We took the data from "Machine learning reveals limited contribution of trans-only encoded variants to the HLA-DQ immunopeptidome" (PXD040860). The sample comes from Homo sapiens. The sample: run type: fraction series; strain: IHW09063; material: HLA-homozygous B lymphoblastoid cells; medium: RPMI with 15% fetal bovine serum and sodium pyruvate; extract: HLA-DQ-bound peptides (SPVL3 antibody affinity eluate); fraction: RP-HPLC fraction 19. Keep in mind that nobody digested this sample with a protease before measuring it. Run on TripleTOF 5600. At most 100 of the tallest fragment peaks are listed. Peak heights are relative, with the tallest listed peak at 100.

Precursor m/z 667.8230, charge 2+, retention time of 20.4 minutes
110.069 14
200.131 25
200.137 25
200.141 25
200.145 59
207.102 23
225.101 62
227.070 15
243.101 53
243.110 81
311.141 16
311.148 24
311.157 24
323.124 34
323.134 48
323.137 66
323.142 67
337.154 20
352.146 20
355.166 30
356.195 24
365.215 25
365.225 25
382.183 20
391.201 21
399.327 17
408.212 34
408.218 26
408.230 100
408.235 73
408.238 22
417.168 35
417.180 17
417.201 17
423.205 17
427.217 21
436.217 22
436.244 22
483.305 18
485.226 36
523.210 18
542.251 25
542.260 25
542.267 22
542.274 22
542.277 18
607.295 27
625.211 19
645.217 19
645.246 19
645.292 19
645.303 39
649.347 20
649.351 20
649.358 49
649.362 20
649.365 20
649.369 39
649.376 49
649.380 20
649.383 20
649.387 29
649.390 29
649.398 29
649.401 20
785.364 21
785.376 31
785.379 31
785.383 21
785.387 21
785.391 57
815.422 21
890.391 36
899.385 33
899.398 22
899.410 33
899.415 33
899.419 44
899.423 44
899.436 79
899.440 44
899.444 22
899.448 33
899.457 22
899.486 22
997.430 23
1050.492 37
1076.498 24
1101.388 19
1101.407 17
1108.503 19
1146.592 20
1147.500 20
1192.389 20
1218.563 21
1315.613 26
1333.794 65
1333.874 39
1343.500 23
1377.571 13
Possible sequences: {"(-17.03)-QPNINGSVDAISH": 0.99}
Calculated mass: 1333.6262 Da
Error: +3.9 ppm
Share of listed intensity explained: 17%
Protein's organism: Homo sapiens
Order not shown by the fragments: Q1-N3, S7-V8, D9-A10, S12-H13
Identified fragments:
243.110  y2
356.195  y3
542.260  y5
785.379  y8
899.423  y9
323.134  b3
436.217  b4
607.295  b6
225.101  y2-H2O
890.391  b9-H2O
408.230  a4
110.069  immonium H